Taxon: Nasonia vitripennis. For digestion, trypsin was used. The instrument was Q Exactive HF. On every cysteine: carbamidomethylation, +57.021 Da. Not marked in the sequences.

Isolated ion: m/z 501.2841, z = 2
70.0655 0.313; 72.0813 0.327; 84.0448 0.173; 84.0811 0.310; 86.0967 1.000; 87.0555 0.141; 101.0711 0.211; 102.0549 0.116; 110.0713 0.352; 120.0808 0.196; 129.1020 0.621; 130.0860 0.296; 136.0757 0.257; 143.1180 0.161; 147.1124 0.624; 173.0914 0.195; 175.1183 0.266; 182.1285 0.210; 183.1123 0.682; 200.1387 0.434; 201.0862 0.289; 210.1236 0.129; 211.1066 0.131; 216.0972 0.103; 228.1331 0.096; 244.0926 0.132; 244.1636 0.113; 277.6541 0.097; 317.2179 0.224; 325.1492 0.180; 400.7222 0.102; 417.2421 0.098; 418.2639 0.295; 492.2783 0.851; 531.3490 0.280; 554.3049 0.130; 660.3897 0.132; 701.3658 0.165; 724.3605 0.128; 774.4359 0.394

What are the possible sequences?
  QVNELTGIK | 0.99

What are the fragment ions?
ion	m/z
L/I immonium	86.0967
precursor-H2O++	492.2783
y_1	147.1124
y_1-H2O	129.1020
a_2	200.1387
y_7	774.4359
V immonium	72.0813
K-NH3 immonium	84.0811
y_1-NH3	130.0860
y_4	418.2639
y_5	531.3490
y_3	317.2179
a_1	101.0711
b_3-NH3	325.1492
E-H2O immonium	84.0448
N immonium	87.0555
NE internal	244.0926
y_6	660.3897
b_2-NH3	211.1066
b_2-H2O	210.1236
b_7-H2O	724.3605
E immonium	102.0549
NE-CO internal	216.0972
b_2	228.1331

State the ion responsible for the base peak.
m/z 86.0967, ion L/I immonium, the immonium ion of leucine or isoleucine.

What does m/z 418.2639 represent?
Ion y_4 is the peak at m/z 418.2639: the last 4 residues (TGIK), charge 1+.

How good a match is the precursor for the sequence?
The calculated m/z is 501.2849, so the error is -1.7 ppm.

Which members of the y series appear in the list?
y1, y3, y4, y5, y6 and y7.